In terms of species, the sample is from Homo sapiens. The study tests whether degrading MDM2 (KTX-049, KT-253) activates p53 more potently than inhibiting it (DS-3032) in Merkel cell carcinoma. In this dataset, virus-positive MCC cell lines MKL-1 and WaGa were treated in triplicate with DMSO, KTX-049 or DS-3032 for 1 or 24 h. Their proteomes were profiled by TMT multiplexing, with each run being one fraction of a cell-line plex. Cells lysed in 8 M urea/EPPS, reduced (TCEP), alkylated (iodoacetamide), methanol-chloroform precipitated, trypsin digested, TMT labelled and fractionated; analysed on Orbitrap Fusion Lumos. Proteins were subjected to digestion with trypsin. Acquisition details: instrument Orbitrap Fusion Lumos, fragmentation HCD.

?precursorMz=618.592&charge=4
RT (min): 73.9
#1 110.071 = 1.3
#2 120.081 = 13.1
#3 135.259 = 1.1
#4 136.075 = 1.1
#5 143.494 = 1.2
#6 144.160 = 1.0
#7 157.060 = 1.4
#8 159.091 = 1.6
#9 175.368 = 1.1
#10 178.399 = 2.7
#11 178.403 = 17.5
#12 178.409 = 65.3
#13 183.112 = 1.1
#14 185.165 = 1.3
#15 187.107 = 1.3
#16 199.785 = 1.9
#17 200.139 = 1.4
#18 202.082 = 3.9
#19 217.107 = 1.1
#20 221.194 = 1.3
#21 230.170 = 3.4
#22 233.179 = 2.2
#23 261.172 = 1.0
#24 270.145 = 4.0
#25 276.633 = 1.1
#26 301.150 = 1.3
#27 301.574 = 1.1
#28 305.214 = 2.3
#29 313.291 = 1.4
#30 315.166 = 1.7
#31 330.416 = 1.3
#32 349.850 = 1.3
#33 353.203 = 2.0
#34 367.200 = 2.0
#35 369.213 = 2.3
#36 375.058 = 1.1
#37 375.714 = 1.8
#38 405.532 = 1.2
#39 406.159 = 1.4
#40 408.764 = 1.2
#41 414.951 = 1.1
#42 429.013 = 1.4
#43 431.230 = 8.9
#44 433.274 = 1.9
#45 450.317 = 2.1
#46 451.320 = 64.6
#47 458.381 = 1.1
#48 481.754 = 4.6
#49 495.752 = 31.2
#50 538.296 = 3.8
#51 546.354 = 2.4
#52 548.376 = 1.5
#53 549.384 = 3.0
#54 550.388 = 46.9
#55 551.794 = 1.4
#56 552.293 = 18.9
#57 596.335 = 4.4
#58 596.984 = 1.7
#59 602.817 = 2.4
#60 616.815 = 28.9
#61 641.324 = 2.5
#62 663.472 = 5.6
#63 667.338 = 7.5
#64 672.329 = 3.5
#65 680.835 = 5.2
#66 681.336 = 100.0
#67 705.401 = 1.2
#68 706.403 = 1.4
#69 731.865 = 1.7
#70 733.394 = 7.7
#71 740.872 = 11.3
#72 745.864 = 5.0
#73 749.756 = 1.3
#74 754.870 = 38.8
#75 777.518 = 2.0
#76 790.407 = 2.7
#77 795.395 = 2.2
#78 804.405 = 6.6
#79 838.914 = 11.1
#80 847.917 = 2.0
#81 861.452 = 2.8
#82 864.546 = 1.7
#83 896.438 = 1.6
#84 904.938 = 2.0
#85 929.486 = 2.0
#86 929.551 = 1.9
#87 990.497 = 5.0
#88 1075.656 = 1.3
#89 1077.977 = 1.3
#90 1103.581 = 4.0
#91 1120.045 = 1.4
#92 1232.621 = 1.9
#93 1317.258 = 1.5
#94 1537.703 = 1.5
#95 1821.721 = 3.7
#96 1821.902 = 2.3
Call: [TMTpro]-QYHQEIEEFVSNLVK[TMTpro] (99%)
Elemental formula: C100[13C]14H177N23[15N]4O33; Calculated mass: 2470.3353 Da; Backbone bonds with an ion: 14 of 14; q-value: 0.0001; Taxon: Homo sapiens; Neutral mass: 2470.339 Da; Order not fixed by the main ion series: none
Fragment matches: 110.071 [imm H], 120.081 [imm F], 136.075 [imm Y], 187.107 [VS internal], 202.082 [SN internal], 301.150 [VSN internal], 305.214 [cleaved tag], 315.166 [SNL internal], 367.200 [b3 2+], 406.159 [EEF internal], 431.230 [b4 2+], 433.274 [b1], 451.320 [y1], 495.752 [b5 2+], 550.388 [y2], 552.293 [b6 2+], 596.335 [b2], 616.815 [b7 2+], 663.472 [y3], 672.329 [b8-H2O 2+], 681.336 [b8 2+], 705.401 [a3], 733.394 [b3], 745.864 [b9-H2O 2+], 754.870 [b9 2+], 777.518 [y4], 795.395 [b10-H2O 2+], 804.405 [b10 2+], 838.914 [b11-H2O 2+], 847.917 [b11 2+], 861.452 [b4], 864.546 [y5], 904.938 [b12 2+], 990.497 [b5], 1103.581 [b6], 1232.621 [b7]